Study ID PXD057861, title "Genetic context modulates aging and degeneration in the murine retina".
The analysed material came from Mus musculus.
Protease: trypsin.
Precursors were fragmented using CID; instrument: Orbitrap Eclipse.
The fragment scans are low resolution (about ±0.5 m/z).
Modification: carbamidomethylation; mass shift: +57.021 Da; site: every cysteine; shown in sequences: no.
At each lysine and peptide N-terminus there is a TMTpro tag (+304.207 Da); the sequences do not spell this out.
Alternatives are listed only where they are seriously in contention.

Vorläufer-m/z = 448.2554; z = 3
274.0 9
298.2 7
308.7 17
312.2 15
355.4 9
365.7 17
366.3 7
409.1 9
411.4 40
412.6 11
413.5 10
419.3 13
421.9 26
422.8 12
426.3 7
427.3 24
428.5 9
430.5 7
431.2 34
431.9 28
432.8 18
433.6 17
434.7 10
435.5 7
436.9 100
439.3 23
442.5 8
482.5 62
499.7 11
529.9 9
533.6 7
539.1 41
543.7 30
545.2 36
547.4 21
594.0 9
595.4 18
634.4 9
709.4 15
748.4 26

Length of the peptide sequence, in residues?
It contains 9 residues.

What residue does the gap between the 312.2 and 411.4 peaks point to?
The spacing of 99.2 matches valine (V), whose residue mass is 99.1.

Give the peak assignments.
- y2 +HR, 312.2
- y3 +V, 411.4
- y5 +LA, 595.4
- y5^2, 298.2
- y6 +N, 709.4
- y6^2, 355.4
- b1 +N, 419.3
- b2 +Q, 547.4
- b3 +S, 634.4
- b4 +N, 748.4
- b5^2 +L, 431.2
- precursor-H2O^3, 442.5
- y3 iso1, 412.6

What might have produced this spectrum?
1. NQSNLAVHR | 99%

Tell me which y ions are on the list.
y2, y3, y5 and y6.

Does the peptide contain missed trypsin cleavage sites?
No.

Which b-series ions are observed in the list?
b1, b2, b3, b4 and b5.

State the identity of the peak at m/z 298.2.
m/z: 298.2 | Ion: y5^2 | Description: the last 5 residues (LAVHR), charge 2+